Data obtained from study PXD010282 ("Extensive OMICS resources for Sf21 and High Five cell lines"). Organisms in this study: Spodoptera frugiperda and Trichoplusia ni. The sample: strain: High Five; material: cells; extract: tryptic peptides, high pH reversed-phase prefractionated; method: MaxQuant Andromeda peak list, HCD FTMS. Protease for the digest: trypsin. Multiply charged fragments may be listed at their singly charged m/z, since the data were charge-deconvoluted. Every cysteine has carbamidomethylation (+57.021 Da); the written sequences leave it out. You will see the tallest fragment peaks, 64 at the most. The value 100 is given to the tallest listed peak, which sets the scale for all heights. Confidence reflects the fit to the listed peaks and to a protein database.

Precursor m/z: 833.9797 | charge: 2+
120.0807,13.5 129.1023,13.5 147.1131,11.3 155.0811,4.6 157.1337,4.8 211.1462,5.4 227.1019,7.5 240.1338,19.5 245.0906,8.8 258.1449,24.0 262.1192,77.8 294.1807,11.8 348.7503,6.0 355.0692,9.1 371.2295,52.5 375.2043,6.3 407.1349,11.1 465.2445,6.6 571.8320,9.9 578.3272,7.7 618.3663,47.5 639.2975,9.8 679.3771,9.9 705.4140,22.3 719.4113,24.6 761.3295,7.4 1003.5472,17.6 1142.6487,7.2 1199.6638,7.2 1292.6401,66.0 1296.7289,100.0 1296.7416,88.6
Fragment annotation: 147.1131 = y1 +K; 294.1807 = y2 +F; 618.3663 = y6; 719.4113 = y7 +T; 1142.6487 = y12; 571.8320 = y12++; 1199.6638 = y13 +G; 1296.7289 = y14 +P; 705.4140 = y15++ +L; 258.1449 = b2 +EK; 371.2295 = b3 +L; 679.3771 = b7; 129.1023 = y1-H2O; 240.1338 = b2-H2O; 155.0811 = internal PG; 211.1462 = internal LP; 375.2043 = internal GAVF; 465.2445 = internal PGPGGV; 120.0807 = imm. F
Rank 1: EKLPGPGGVLTPGAVFK
Match probability: 0.99
Next best: none close
Mods: none
Formula: C78H127N19O21
Theoretical neutral mass: 1665.9454 Da
Mass error: -0.3 ppm
Intensity explained: 55%
Protein match: Saccharopine dehydrogenase-like oxidoreductase (LOC113496382, A0A7E5VSQ4)
Protein positions: 385-401
Species: Trichoplusia ni